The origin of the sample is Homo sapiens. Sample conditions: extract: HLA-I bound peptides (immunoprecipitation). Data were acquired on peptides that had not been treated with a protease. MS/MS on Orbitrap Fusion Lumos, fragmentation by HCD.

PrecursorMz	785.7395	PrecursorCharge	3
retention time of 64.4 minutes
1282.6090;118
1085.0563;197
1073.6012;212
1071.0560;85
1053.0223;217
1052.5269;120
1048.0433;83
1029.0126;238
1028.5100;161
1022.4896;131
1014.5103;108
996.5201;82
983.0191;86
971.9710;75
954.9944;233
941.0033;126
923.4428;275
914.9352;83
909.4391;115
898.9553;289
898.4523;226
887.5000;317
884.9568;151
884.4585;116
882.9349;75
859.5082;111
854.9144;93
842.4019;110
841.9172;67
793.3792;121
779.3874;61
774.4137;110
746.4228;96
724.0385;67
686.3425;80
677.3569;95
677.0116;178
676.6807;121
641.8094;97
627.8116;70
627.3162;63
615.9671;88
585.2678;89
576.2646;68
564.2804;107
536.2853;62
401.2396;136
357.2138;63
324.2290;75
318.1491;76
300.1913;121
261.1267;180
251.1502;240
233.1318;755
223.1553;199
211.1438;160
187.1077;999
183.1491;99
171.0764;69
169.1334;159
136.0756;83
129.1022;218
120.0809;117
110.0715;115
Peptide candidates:
- M[Oxidation]IGENVDEKHLPTLDHPIIPA (99%)
Modified residues: oxidation on M1 | Calculated mass: 2354.1940 Da | Mass error: +1.1 ppm | Cleavages seen: 9 of 20 | Protein match: Carbamoyl-phosphate synthase [ammonia], mitochondrial (CPS1, P31327) | Organism: Homo sapiens
Ions assigned: y_2 187.11; y_3 300.19; y_10 1073.60; y_19^2+ 1048.04; b_2 261.13; b_3 318.15; b_10^2+ 585.27; b_11 1282.61; b_11^2+ 641.81; b_15^2+ 854.91; b_16^2+ 923.44; b_17^2+ 971.97; b_18^2+ 1028.51; b_19^2+ 1085.06; b_10-18^2+ 576.26; b_16-17^2+ 914.94; a_2 233.13; internal LP-28 183.15; internal LP 211.14; internal HL-28 223.16; internal HL 251.15; internal PII 324.23; internal PTLDH 564.28; immonium H 110.07; b_18^2+ iso1 1029.01